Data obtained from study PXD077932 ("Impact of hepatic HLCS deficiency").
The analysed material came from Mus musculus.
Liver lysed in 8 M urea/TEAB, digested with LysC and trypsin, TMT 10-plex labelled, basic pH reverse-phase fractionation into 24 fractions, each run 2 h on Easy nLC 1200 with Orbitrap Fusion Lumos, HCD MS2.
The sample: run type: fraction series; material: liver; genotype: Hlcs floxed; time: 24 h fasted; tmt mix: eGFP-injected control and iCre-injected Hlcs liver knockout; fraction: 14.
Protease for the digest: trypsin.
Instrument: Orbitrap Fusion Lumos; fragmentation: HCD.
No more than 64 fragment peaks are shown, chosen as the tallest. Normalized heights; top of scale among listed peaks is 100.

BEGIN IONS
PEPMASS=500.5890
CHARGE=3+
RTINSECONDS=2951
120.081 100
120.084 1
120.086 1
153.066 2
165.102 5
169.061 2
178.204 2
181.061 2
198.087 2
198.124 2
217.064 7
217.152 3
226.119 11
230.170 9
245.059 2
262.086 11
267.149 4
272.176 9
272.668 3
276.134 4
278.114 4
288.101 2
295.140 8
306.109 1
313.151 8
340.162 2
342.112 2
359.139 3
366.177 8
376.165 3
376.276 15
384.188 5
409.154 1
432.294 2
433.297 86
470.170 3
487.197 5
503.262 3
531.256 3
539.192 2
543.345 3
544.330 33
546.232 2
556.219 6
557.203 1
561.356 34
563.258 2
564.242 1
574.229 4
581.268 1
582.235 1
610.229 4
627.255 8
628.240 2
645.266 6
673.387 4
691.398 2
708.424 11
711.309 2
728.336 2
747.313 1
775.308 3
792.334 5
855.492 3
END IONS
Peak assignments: imm(F) at 120.081; b2-CH4SO at 198.087; internal PQ-CO at 198.124; y2^2+ at 217.152; internal PQ at 226.119; tag ion at 230.170; b2-NH3 at 245.059; b2 at 262.086; y3-NH3^2+ at 272.668; internal FQ at 276.134; b3-CH4SO at 295.140; internal PQS at 313.151; internal NPQ at 340.162; b3-NH3 at 342.112; b3 at 359.139; y1 at 376.276; internal PQSA at 384.188; y2 at 433.297; b4-NH3 at 470.170; b4 at 487.197; internal PQSAF at 531.256; y3-H2O at 543.345; y3-NH3 at 544.330; a5 at 546.232; b5-H2O at 556.219; b5-NH3 at 557.203; y3 at 561.356; b5 at 574.229; b6-CH4SO at 581.268; b6-H2O at 627.255; b6-NH3 at 628.240; b6 at 645.266; y4-NH3 at 691.398; y4 at 708.424; b7-CH4SO at 728.336; b7-NH3 at 775.308; b7 at 792.334; y5 at 855.492
Interpretation: M[Oxidation]NPQSAFFQGK[TMT6plex] (prob. 99%)
Elemental formula: C64[13C]4H103N16[15N]O19S
Theoretical neutral mass: 1498.7441 Da
Precursor error: +0.7 ppm
Explained intensity: 84%
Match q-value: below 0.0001
Source protein: Sterol carrier protein 2 (Scp2, P32020)
Protein positions: 512-522
Order taken from the database: M1-N2